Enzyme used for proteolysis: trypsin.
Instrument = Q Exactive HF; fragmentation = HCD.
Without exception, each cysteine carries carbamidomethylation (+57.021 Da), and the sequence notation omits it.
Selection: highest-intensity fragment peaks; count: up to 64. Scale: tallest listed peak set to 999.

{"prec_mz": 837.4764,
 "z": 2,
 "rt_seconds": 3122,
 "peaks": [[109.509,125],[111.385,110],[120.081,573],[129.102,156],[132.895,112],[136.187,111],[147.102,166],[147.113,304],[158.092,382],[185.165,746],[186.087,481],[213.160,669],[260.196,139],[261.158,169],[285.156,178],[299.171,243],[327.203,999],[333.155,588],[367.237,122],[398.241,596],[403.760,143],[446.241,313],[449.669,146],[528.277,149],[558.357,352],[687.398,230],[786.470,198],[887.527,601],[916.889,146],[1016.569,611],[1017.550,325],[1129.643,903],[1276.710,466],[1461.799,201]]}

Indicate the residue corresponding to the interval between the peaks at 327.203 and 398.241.
The gap comes to 71.038. The residue that fits is alanine (A), residue mass 71.037.

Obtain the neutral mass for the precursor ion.
Taking the proton mass 1.00728 off the m/z and then multiplying by 2 gives 1672.938 Da.

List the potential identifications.
1. LVNAFLETVENALLK (0.99)

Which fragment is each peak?
327.203 [b3+], 1129.643 [y10+], 185.165 [a2+], 213.160 [b2+], 1016.569 [y9+], 887.527 [y8+], 398.241 [b4+], 333.155 [internal NAF], 120.081 [immonium F], 186.087 [internal NA], 1276.710 [y11+], 158.092 [internal NA-CO], 558.357 [y5+], 446.241 [internal NAFL], 147.113 [y1+], 299.171 [internal NAL], 687.398 [y6+], 1461.799 [y13+], 786.470 [y7+], 285.156 [internal VNA], 261.158 [internal FL], 129.102 [y1-H2O+], 528.277 [b5-NH3+], 260.196 [y2+]

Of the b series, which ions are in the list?
b2, b3 and b4.

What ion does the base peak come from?
You are looking at b3+ at m/z 327.203, which corresponds to the first 3 residues (LVN), charge 1+.